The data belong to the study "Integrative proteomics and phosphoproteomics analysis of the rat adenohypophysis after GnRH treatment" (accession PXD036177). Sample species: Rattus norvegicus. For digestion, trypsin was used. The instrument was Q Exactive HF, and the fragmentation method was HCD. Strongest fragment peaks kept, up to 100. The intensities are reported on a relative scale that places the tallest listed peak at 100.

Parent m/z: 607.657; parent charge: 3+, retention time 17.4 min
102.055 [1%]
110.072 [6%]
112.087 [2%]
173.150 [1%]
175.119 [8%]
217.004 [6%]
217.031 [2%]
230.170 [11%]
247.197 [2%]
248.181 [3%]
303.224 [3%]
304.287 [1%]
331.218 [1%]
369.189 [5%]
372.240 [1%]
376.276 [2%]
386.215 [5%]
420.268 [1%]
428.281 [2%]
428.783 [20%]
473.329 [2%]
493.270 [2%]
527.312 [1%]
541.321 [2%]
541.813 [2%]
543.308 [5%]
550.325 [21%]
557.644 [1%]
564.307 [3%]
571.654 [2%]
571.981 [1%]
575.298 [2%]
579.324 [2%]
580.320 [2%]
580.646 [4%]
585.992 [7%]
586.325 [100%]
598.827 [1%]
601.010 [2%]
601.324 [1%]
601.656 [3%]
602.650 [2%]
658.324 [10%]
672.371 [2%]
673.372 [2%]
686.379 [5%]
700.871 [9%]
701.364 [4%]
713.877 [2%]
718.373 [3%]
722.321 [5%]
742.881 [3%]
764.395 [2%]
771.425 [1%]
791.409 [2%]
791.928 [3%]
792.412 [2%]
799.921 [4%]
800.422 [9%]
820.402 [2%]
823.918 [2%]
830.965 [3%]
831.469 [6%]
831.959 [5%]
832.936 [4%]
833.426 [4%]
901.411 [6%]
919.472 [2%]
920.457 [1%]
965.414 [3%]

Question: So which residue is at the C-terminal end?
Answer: It is arginine (R).

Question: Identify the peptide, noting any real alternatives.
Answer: (tmt)-TM(ox)EDQDLK(tmt)PNR
ID confidence: 0.99
Competing matches: nothing close

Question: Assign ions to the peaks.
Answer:
m/z 102.055: imm. E
m/z 112.087: imm. R-17
m/z 175.119: y1
m/z 230.170: cleaved tag
m/z 303.224: a1
m/z 331.218: b1
m/z 369.189: y3-17
m/z 372.240: y4^2
m/z 386.215: y3
m/z 420.268: y5-17^2
m/z 428.783: y5^2
m/z 541.321: y7-18^2
m/z 541.813: y7-17^2
m/z 550.325: y7^2
m/z 586.325: precursor-64^3
m/z 598.827: y8-18^2
m/z 601.656: precursor-18^3
m/z 658.324: b4-64
m/z 718.373: b8^2
m/z 722.321: b4
m/z 823.918: b10^2
m/z 901.411: b6-64
m/z 965.414: b6

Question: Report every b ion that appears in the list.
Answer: b1, b4, b6, b8 and b10.